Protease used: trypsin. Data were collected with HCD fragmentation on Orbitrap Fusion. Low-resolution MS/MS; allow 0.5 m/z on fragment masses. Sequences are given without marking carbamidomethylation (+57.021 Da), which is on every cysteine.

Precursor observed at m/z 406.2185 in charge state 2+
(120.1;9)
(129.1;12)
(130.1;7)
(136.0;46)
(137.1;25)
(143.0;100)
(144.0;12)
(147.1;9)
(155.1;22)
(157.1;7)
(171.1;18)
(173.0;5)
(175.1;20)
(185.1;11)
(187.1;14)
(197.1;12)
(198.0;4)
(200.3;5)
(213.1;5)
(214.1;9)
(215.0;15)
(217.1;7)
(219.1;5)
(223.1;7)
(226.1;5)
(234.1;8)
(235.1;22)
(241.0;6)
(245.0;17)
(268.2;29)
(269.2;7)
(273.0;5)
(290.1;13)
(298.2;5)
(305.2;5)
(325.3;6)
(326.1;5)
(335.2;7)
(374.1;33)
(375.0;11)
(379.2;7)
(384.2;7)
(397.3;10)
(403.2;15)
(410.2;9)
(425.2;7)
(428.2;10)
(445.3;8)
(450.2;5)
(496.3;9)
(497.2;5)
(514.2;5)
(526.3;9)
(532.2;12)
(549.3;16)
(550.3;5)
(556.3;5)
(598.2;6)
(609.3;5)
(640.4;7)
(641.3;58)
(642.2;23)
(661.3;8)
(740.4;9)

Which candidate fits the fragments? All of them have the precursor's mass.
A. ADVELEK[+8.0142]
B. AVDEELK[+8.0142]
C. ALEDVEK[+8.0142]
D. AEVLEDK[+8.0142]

Answer: B
Matched b and y fragment ions: 5 for A, 7 for B, 3 for C and 2 for D.

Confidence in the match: high, 99%
Peak annotations: a2 = 143.0 | y1 = 155.1 | b2 = 171.1 | y2 = 268.2 | y3-18 = 379.2 | y4 or b5-18 = 526.3 | y5 = 641.3 | y5 iso1 = 642.2 | y6 = 740.4